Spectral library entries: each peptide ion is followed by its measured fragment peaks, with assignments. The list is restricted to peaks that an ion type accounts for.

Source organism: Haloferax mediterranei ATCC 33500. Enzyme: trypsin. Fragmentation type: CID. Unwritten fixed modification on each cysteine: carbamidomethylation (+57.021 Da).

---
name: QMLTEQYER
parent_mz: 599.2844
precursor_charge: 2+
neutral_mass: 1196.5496
peak_mz: [86.10, 101.07, 232.11, 242.09, 260.11, 356.17, 457.21, 467.22, 590.28, 595.28, 724.32, 825.37, 938.45]
i: [38, 14, 14, 11, 20, 9, 18, 13, 100, 33, 34, 20, 25]
ion: ["Imm-L/I", "a1+", "a2+", "b2-H2O+", "b2+", "b3-NH3+", "b4-NH3+", "y3+", "p-H2O++", "y4+", "y5+", "y6+", "y7+"]
How sure: very high

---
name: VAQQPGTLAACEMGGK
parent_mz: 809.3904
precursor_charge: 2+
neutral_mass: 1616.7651
peak_mz: [101.07, 129.10, 143.12, 171.11, 200.10, 257.12, 299.17, 328.16, 369.21, 392.19, 410.20, 427.23, 524.29, 596.28, 681.26, 715.83, 724.34, 752.30, 800.87, 823.34, 866.47, 1094.48, 1191.54, 1319.60]
i: [54, 8, 12, 16, 12, 28, 51, 23, 9, 9, 9, 56, 9, 21, 9, 9, 30, 19, 14, 15, 8, 9, 100, 8]
ion: ["Imm-Q", "y1-H2O+", "a2+", "b2+", "int(AQ)", "int(QQ)", "b3+", "int(AQQ)", "int(PGTL)", "y4+", "b4-NH3+", "b4+", "b5+", "y12++", "y6+", "y14-NH3++", "y14++", "y7+", "p-NH3++", "y8+", "b9+", "y11+", "y12+", "y13+"]
How sure: very high

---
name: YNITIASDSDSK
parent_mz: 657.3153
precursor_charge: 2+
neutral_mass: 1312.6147
peak_mz: [74.06, 86.09, 136.08, 234.14, 261.09, 278.11, 391.19, 474.23, 475.23, 492.25, 587.31, 638.26, 709.30, 822.39, 923.43, 1036.51]
i: [12, 19, 57, 23, 19, 100, 24, 29, 10, 18, 15, 15, 54, 42, 32, 23]
ion: ["Imm-T", "Imm-L/I", "Imm-Y", "y2+", "b2-NH3+", "b2+", "b3+", "b4-H2O+", "b4-NH3+", "b4+", "b5-H2O+", "y6+", "y7+", "y8+", "y9+", "y10+"]
How sure: very high

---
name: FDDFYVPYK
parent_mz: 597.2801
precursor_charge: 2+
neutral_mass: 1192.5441
peak_mz: [70.06, 72.08, 84.08, 120.08, 136.07, 147.11, 235.11, 261.13, 263.10, 310.18, 378.13, 407.23, 506.29, 525.21, 541.19, 669.36, 688.25, 787.33, 816.43, 931.45, 1046.49]
i: [19, 13, 8, 100, 11, 8, 47, 12, 53, 8, 27, 69, 16, 6, 7, 19, 5, 4, 9, 30, 16]
ion: ["Imm-P", "Imm-V", "Imm-K-NH3", "Imm-F", "Imm-Y", "y1+", "a2+", "int(PY)", "b2+", "y2+", "b3+", "y3+", "y4+", "b4+", "int(DDFY)", "y5+", "b5+", "b6+", "y6+", "y7+", "y8+"]
How sure: very high

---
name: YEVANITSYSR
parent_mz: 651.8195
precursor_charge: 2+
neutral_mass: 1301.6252
peak_mz: [72.08, 136.07, 265.12, 285.15, 293.11, 392.18, 512.25, 560.24, 577.26, 613.30, 673.32, 840.42, 911.46, 1010.53]
i: [20, 45, 21, 20, 100, 28, 14, 10, 12, 44, 11, 24, 22, 31]
ion: ["Imm-V", "Imm-Y", "a2+", "int(VAN)", "b2+", "b3+", "y4+", "b5-NH3+", "b5+", "y5+", "b6-NH3+", "y7+", "y8+", "y9+"]
How sure: very high

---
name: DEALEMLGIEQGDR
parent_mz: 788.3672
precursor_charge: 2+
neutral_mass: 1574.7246
peak_mz: [86.10, 217.08, 243.13, 316.11, 429.20, 558.23, 587.24, 604.26, 689.28, 717.35, 774.37, 779.37, 784.34, 859.38, 1018.49, 1147.53]
i: [28, 17, 11, 67, 12, 18, 13, 27, 25, 12, 100, 13, 13, 19, 13, 18]
ion: ["Imm-L/I", "a2+", "int(LE)", "b3+", "b4+", "b5+", "y5-NH3+", "y5+", "b6+", "y6+", "y7+", "p-H2O++", "b7-H2O+", "b8+", "y9+", "y10+"]
How sure: very high